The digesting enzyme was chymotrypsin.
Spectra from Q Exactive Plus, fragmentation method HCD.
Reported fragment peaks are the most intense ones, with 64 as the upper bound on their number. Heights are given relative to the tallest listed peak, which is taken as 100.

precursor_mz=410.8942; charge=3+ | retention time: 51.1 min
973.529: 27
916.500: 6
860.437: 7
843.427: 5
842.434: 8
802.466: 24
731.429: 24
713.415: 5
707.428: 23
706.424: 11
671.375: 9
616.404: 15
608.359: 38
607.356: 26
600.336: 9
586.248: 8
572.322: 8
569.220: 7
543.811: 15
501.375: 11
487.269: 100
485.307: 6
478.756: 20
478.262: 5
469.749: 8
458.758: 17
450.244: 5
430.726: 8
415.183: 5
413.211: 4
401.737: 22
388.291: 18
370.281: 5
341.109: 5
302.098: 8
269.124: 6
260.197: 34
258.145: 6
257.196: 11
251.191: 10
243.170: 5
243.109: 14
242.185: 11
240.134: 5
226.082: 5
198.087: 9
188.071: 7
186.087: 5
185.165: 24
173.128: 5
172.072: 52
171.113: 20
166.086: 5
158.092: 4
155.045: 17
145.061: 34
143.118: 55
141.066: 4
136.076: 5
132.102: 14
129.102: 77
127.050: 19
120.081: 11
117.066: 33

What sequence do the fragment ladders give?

The precursor ion (m/z 410.8942, charge 3+) has a neutral mass of 1229.661 Da.

With water plus a proton (19.018) as the starting point, the y ladder from the C-terminus reads:
y1 132.102: +113.084 = L/I
y2 260.197: +128.095 = K
y3 388.291: +128.094 = K
y4 501.375: +113.084 = L/I
y5 616.404: +115.029 = D
y6 731.429: +115.025 = D
y7 802.466: +71.037 = A
y8 916.500: +114.034 = N
y9 973.529: +57.029 = G
Intact peptide (MH+) less the final y ion: 257.14 = a gap that may be E + K, or R + T (this step gives no order)

b ladder from the N-terminus, baseline proton = 1.007:
b2 145.061: +144.054 = a gap that may be G + S (this step gives no order)
b3 258.145: +113.084 = L/I

Combined: [144.054]LGNADDLKKL. These steps give only the mass of each gap. L stands for leucine or isoleucine, which have the same mass.

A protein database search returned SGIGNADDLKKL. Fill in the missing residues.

Gap 144.054 -> SG (144.053)
The peptide's calculated mass is 1229.662 Da.

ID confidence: 99%
Annotation:
- a2, 117.066
- b2-H2O, 127.050
- y1, 132.102
- internal-GI-CO, 143.118
- b2, 145.061
- internal-NA-CO, 158.092
- internal-GI, 171.113
- internal-GN, 172.072
- internal-NA, 186.087
- b3-H2O, 240.134
- y2-H2O, 242.185
- internal-GNA, 243.109
- y2-NH3, 243.170
- y4^2, 251.191
- internal-KK, 257.196
- b3, 258.145
- y2, 260.197
- internal-ADD, 302.098
- y3-H2O, 370.281
- y3, 388.291
- y7^2, 401.737
- internal-ADDL, 415.183
- y8-NH3^2, 450.244
- y8^2, 458.758
- y9-H2O^2, 478.262
- y9-NH3^2, 478.756
- internal-DLKK, 485.307
- y9^2, 487.269
- y4, 501.375
- y10^2, 543.811
- y11^2, 572.322
- y5, 616.404
- y6-H2O, 713.415
- y6, 731.429
- y7, 802.466
- y8, 916.500
- y9, 973.529